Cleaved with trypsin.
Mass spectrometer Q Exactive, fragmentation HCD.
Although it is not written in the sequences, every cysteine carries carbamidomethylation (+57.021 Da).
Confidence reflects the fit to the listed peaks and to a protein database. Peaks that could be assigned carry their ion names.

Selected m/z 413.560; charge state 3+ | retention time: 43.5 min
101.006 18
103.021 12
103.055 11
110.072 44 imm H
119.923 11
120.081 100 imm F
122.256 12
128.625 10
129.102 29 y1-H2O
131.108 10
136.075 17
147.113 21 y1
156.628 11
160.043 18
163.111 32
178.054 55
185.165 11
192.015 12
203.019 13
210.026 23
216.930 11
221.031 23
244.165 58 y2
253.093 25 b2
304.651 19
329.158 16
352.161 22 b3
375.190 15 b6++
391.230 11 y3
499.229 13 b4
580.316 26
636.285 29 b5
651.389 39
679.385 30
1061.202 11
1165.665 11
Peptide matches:
- DHVFHLVFPK | 0.99
PTMs: none
Share of listed intensity explained: 45%
Bond coverage: 8 of 9
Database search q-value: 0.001
Observed mass: 1237.658 Da